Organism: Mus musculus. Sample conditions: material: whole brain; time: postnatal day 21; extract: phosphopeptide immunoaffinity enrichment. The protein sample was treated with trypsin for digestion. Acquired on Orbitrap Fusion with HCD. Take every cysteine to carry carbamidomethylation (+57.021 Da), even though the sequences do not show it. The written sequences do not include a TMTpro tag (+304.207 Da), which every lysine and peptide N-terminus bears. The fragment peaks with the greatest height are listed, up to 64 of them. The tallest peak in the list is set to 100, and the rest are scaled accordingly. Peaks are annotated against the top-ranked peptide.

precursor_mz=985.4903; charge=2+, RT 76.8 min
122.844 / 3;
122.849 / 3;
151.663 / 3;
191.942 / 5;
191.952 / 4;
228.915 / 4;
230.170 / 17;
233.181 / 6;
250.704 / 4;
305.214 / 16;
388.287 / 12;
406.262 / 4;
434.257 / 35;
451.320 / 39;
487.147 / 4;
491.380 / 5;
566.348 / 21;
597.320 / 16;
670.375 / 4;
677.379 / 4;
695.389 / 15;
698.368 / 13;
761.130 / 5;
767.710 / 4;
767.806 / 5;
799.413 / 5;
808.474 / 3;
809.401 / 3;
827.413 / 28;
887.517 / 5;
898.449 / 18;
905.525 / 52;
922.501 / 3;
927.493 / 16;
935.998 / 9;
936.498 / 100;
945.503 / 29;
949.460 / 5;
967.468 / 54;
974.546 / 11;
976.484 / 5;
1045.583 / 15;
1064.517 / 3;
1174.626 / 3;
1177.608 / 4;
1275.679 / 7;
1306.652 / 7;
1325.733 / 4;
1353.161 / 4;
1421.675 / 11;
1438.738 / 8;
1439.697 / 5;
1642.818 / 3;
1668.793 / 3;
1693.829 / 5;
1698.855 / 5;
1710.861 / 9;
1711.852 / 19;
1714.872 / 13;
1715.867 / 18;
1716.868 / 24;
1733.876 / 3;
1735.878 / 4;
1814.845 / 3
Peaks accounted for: whole tag at 305.214; a_1 at 406.262; b_1 at 434.257; y_1 at 451.320; y_2 at 566.348; b_2 at 597.320; a_3 at 670.375; y_3-H2O at 677.379; y_3 at 695.389; b_3 at 698.368; a_4 at 799.413; y_4 at 808.474; b_4-H2O at 809.401; b_4 at 827.413; y_5-H2O at 887.517; b_5 at 898.449; y_5 at 905.525; parent-H3PO4^2 at 936.498; b_6-H3PO4 at 967.468; y_6-H3PO4 at 974.546; parent-H2O^2 at 976.484; y_7-H3PO4 at 1045.583; b_7-H3PO4 at 1064.517; y_8-H3PO4 at 1174.626; b_8-H3PO4 at 1177.608; y_9-H3PO4 at 1275.679; b_9-H3PO4 at 1306.652; b_10-H3PO4 at 1421.675; y_10-H3PO4 at 1438.738
Plausible peptides:
1) EYTEAS(ph)PLEDK (very strong, 99%)
Modifications: phosphorylation on S6
Formula: C71[13C]14H135N14[15N]4O32P
Calculated monoisotopic mass: 1968.9579 Da
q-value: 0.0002
Protein match: Intermembrane lipid transfer protein VPS13A (Vps13a, Q5H8C4)
Protein positions: 2576-2586
Observed mass: 1968.966 Da